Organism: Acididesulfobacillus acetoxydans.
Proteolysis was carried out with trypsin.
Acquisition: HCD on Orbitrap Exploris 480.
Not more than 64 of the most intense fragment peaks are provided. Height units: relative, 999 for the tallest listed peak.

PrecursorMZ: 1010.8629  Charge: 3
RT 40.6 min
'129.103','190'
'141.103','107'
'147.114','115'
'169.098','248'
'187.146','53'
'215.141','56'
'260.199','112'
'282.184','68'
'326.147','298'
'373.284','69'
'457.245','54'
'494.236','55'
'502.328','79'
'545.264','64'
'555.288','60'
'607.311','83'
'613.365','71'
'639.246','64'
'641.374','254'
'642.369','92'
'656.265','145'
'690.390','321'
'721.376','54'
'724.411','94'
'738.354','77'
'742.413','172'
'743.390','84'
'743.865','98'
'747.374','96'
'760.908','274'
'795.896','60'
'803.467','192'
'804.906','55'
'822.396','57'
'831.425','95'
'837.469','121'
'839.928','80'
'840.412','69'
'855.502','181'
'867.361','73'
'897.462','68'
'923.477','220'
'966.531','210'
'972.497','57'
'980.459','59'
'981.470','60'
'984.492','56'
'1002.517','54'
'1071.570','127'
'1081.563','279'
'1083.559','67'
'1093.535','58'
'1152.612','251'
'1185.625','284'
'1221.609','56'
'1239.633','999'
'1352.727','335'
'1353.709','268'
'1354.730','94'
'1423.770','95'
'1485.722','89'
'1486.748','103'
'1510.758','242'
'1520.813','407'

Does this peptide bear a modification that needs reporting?
No, none to report.

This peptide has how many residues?
Residue count: 30.

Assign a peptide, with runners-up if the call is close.
GGKVDALTITDNPGGNPAISADYLGMEILK (99%)

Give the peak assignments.
129.10: y1-H2O, 141.10: internal-PA-CO, 147.11: y1, 169.10: internal-PA, 187.15: y3++, 215.14: internal-LT, 260.20: y2, 282.18: internal-PAI, 326.15: internal-NPGG, 373.28: y3, 457.25: b5, 494.24: internal-PGGNPA, 502.33: y4, 641.37: b7, 690.39: y6, 724.41: b8-H2O, 742.41: b8, 747.37: b16-NH3++, 760.91: y14++, 795.90: b17-NH3++, 803.47: y7, 831.43: b18-NH3++, 839.93: b18++, 855.50: b9, 923.48: y18++, 966.53: y8, 1071.57: b11, 1081.56: y9, 1152.61: y10, 1185.63: b12, 1221.61: y11-H2O, 1239.63: y11, 1352.73: y12, 1423.77: y13, 1510.76: b16, 1520.81: y14